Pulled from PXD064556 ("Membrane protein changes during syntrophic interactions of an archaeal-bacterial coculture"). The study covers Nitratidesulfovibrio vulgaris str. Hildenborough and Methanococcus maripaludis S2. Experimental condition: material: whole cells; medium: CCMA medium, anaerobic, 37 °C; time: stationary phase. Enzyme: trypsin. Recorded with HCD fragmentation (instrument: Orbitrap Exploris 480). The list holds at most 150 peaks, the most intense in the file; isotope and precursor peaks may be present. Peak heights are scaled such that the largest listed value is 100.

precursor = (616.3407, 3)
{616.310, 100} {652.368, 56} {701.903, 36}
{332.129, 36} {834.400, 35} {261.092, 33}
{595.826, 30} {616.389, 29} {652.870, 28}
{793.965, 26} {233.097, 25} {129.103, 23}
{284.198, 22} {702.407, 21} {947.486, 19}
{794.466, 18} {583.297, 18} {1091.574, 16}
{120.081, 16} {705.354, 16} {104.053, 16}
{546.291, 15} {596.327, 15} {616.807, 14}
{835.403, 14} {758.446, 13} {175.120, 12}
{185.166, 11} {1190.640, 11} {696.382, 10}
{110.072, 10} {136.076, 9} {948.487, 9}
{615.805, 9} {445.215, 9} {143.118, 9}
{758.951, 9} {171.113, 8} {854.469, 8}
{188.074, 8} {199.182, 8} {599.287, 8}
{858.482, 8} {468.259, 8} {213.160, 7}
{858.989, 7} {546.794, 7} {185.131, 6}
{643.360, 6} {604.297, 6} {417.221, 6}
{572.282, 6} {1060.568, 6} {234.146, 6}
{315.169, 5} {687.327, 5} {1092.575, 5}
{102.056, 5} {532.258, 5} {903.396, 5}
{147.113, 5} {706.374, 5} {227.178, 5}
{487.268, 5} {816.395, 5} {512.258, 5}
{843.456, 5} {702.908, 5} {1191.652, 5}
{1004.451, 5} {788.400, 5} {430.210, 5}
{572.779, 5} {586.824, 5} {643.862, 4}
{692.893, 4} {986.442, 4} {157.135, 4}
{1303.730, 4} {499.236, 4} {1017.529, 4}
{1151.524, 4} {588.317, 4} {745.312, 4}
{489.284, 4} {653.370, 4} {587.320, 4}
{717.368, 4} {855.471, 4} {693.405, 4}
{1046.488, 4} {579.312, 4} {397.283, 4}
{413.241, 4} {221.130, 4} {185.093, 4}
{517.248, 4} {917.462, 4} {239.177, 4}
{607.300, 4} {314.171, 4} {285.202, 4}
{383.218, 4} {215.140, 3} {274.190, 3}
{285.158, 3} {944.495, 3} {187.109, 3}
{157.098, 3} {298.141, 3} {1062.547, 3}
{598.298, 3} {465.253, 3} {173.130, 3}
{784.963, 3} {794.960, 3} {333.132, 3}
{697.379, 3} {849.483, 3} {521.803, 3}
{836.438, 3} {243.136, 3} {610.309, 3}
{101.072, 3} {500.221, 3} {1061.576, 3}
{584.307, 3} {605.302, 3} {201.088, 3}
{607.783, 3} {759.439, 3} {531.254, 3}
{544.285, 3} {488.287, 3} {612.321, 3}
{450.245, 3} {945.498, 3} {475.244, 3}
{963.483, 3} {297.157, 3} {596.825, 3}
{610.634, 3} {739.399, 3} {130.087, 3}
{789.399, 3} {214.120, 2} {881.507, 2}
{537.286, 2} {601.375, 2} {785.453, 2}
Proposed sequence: MEALVLVGH[Oxidation]GSRLPHSK (likely, 65%)
Measured neutral mass: 1846.000 Da
Peak identities: [(102.056, "immonium E"), (104.053, "immonium M"), (110.072, "immonium H"), (129.103, "y1-H2O"), (130.087, "y1-NH3"), (147.113, "y1"), (157.098, "int VG"), (157.135, "int AL-CO"), (185.131, "int AL"), (185.166, "int LV-CO"), (201.088, "int EA"), (213.160, "int LV"), (233.097, "a2"), (234.146, "y2"), (261.092, "b2"), (284.198, "int ALV"), (285.202, "int ALV isotope"), (314.171, "int EAL"), (332.129, "b3"), (333.132, "b3 isotope"), (397.283, "int ALVL"), (413.241, "int EALV"), (417.221, "a4"), (445.215, "b4"), (450.245, "y4-H2O"), (468.259, "y4"), (537.286, "y10-H2O++"), (544.285, "b5"), (546.291, "y10++"), (546.794, "y10++ isotope"), (586.824, "y11-H2O++"), (595.826, "y11++"), (596.327, "y11++ isotope"), (596.825, "y11++ 2nd isotope"), (643.360, "y12-H2O++"), (643.862, "y12-H2O++ isotope"), (652.368, "y12++"), (652.870, "y12++ isotope"), (653.370, "y12++ 2nd isotope"), (692.893, "y13-H2O++"), (701.903, "y13++"), (702.407, "y13++ isotope"), (702.908, "y13++ 2nd isotope"), (758.446, "y14++"), (758.951, "y14++ isotope"), (784.963, "y15-H2O++"), (785.453, "y15-NH3++"), (793.965, "y15++"), (794.466, "y15++ isotope"), (794.960, "y15++ 2nd isotope"), (849.483, "y16-H2O++"), (858.482, "y16++"), (858.989, "y16++ isotope"), (881.507, "y8"), (1017.529, "y9-NH3"), (1091.574, "y10"), (1092.575, "y10 isotope"), (1190.640, "y11"), (1191.652, "y11 isotope"), (1303.730, "y12")]